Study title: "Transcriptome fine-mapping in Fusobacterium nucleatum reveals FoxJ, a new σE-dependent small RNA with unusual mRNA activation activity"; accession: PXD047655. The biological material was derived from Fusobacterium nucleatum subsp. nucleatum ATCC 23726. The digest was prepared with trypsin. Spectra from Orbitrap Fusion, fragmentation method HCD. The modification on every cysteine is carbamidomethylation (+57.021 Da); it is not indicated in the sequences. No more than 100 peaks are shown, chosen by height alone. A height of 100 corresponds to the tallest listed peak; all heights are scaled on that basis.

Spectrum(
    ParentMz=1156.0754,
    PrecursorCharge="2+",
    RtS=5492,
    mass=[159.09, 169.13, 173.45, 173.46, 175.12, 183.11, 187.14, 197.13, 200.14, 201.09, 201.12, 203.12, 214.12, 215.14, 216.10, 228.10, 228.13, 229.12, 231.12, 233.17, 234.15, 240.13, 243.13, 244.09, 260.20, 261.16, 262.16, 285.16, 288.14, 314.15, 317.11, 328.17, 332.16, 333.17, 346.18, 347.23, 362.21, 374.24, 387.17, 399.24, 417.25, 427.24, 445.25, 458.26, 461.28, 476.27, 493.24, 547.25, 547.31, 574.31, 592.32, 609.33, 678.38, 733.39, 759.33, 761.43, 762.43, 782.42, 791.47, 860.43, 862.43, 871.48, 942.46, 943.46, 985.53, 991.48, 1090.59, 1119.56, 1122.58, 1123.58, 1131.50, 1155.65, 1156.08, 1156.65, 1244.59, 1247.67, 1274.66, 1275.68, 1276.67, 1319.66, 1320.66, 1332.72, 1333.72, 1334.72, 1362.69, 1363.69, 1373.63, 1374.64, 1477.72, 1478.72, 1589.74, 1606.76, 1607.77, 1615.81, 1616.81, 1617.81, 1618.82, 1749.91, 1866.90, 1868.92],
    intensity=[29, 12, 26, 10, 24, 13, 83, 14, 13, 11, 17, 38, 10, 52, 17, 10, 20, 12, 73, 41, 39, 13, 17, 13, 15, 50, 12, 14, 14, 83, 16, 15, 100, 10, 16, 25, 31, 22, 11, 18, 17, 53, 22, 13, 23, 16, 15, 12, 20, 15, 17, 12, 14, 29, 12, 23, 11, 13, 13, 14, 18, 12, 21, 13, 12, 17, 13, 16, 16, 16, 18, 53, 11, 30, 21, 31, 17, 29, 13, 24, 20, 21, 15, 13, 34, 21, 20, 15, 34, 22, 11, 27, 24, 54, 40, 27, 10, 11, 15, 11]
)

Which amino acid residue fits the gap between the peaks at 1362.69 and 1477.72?
Peak-to-peak difference 115.03; matches asparagine (N) with deamidation, residue mass 115.03.

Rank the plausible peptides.
VMTIFIEN(deam)DKKEEWAELSK (secure, 99%)

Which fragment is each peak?
  332.16 b3
  314.15 b3-H2O
  231.12 b2
  427.24 b4-H2O
  234.15 y2
  203.12 a2
  1477.72 y12
  1362.69 y11
  362.21 int. TIF
  1247.67 y10
  733.39 y6
  159.09 imm. W
  1606.76 y13
  347.23 y3
  1607.77 y13 M+1
  445.25 b4
  374.24 int. IFI
  1478.72 y12 M+1
  1363.69 y11 M+1
  547.31 y5
  862.43 y7
  991.48 y8
  592.32 b5
  417.25 a4
  1119.56 y9
  346.18 int. MTI
  476.27 y4
  1866.90 y15
  328.17 int. MTI-H2O
  574.31 b5-H2O
  860.43 y14++
  458.26 y4-H2O
  1589.74 y13-NH3
  1156.08 prec++
  387.17 int. EWA
  333.17 b3 M+1

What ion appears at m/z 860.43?
Identity of m/z 860.43: y14++ - the last 14 residues (IENDKKEEWAELSK), charge 2+.

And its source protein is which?
Ion-translocating oxidoreductase complex subunit C (rnfC, D5RF80), residues 99 to 117.